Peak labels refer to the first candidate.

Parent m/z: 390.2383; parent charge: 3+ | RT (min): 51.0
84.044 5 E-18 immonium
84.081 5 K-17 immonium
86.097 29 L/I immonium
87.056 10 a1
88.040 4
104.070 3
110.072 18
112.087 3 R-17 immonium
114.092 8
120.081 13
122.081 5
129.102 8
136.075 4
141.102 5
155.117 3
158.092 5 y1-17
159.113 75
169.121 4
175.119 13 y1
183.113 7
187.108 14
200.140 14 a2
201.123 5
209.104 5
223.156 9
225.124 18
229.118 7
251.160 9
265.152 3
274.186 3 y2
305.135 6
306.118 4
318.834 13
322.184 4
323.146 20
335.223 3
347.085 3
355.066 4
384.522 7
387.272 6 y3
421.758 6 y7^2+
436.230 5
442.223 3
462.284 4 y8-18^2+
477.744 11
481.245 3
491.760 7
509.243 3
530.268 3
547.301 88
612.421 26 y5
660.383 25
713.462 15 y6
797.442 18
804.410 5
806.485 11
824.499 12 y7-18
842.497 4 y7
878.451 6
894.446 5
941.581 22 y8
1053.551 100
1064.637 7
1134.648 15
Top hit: NLVETPKIVR (prob. 0.99)
Mods: none | Molecular formula: C52H93N15O15 | Intensity explained: 23% | Backbone bonds with an ion: 7 of 9 | From protein: Histone lysine demethylase PHF8 (PHF8, Q9UPP1)

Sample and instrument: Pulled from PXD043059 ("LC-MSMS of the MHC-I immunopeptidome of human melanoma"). The sample derives from Homo sapiens. Sample details: extract: MHC class I immunoprecipitated peptides. Digestion protocol: none (no protease). What were the spectra measured on? orbitrap.